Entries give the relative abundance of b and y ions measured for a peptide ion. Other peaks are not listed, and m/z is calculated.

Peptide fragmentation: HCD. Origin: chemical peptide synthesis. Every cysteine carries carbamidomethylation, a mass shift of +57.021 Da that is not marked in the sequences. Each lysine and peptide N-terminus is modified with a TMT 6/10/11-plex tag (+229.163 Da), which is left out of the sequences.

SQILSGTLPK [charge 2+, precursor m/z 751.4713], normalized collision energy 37
317.202 19 b1
376.276 12 y1
445.261 49 b2
473.328 100 y2
558.345 38 b3
586.413 11 y3
671.429 27 b4
687.460 5 y4
744.482 11 y5
758.461 12 b5
815.482 11 b6
831.514 19 y6
916.530 29 b7
944.598 14 y7
1029.614 18 b8
1057.682 4 y8
1185.740 2 y9

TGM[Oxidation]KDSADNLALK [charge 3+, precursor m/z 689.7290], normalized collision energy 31
331.218 8 b1
376.276 39 y1
446.770 4 b4^2
489.360 35 y2
504.283 63 b5^2
535.275 1 b3
547.799 7 b6^2
560.397 46 y3
583.318 12 b7^2
640.831 100 b8^2
673.481 11 y4
697.853 34 b9^2
754.395 42 b10^2
766.956 8 y10^2
787.524 74 y5
789.914 34 b11^2
846.456 18 b12^2
868.984 7 y12^2
902.551 14 y6
973.588 7 y7
1060.620 42 y8
1175.647 4 y9

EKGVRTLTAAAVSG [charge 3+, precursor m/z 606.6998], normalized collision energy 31
163.071 39 y2
262.140 5 y3
672.424 1 b8^2
707.943 5 b9^2
743.461 28 b10^2
778.980 100 b11^2
828.514 30 b12^2

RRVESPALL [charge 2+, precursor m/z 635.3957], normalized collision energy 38
132.102 9 y1
245.186 28 y2
385.745 65 b4^2
413.276 15 y4
429.261 19 b5^2
477.788 20 b6^2
500.308 22 y5
513.306 100 b7^2
542.372 7 b2
569.848 66 b8^2
641.441 5 b3
770.483 10 b4
884.520 9 y8
954.568 2 b6
1025.605 7 b7